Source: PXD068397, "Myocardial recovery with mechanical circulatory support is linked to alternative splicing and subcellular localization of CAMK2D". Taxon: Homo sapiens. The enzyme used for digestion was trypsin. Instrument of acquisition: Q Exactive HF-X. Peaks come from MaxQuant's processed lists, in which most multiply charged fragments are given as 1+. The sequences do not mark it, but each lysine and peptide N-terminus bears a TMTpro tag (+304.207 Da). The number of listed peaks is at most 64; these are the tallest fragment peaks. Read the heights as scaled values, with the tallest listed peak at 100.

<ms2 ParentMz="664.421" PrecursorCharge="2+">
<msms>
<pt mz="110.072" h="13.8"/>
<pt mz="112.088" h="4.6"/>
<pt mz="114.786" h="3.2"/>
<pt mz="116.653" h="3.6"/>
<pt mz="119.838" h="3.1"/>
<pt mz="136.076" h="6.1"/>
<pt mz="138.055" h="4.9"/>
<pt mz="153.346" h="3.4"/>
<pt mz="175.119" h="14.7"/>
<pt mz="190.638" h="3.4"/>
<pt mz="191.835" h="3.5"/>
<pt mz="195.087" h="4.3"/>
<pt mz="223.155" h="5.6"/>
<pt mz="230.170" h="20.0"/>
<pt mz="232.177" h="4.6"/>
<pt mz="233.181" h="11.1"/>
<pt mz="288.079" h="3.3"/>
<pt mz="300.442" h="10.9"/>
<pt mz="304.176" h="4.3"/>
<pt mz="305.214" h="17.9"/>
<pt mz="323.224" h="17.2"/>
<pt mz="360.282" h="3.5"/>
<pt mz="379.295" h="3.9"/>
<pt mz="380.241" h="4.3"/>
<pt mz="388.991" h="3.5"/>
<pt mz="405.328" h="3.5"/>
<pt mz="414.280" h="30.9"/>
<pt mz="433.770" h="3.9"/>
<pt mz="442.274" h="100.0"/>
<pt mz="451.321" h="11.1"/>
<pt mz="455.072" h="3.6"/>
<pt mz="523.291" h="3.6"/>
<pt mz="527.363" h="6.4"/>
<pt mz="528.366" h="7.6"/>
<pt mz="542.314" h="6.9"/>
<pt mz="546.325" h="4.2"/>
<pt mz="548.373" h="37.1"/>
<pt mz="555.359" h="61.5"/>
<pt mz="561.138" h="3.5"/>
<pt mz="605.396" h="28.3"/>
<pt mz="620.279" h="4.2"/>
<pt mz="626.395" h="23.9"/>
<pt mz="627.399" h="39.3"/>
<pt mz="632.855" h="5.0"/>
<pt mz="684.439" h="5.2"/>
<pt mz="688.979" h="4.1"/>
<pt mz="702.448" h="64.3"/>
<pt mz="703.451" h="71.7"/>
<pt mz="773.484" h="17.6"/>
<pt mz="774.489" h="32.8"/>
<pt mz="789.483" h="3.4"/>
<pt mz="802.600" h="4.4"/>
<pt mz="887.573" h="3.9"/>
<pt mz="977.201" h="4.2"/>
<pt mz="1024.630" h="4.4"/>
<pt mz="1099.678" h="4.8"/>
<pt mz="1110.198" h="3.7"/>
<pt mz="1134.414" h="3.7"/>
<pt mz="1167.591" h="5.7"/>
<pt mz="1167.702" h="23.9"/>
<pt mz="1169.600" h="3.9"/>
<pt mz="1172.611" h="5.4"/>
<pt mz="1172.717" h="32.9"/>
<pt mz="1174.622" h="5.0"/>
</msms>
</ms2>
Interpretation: HIAPGPK
Probability correct: 98%
Modifications: only the fixed ones | Molecular formula: C49[13C]14H104N12[15N]4O14 | Explained intensity: 48% | Bonds covered: 6 of 6 | Protein: Synemin (SYNM, O15061) | Position in protein: 1450-1456 | Species: Homo sapiens | Observed mass: 1326.827 Da | Order not fixed by the main ion series: none
Explained peaks:
y1	451.321
y2	548.373
y3	605.396
y4	702.448
y5	773.484
b1	442.274
b2	555.359
b3	626.395
y4-H2O	684.439
a1	414.280
a2	527.363
H immonium	110.072
tag ion	305.214